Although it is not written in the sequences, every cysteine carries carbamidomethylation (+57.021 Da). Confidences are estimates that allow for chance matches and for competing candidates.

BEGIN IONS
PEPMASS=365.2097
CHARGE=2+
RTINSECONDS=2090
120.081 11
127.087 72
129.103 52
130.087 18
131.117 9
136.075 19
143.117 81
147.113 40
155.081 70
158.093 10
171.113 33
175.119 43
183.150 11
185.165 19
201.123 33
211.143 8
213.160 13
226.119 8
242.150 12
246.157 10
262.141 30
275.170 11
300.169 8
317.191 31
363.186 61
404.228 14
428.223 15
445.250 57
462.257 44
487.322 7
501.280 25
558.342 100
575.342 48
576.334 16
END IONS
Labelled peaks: y1 +K 147.11 | y2 +D 262.14 | y3 +T 363.19 | y4 +V 462.26 | y5 +L 575.34 | b2 +GP 155.08 | y1-H2O 129.10 | y1-NH3 130.09 | a2 127.09
Top hit: GPLVTDK - very strong
Modified residues: none; Molecular formula: C32H56N8O11; Intensity explained: 42%; Cleavages seen: 5 of 6; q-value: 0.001

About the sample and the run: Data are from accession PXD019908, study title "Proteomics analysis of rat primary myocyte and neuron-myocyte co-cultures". The sample comes from Rattus norvegicus. Recorded for this sample: material: neonatal cardiomyocyte and sympathetic neuron co-culture cells; treatment: co-culture with sympathetic stellate neurons. Digest: trypsin. Acquisition was done on Q Exactive.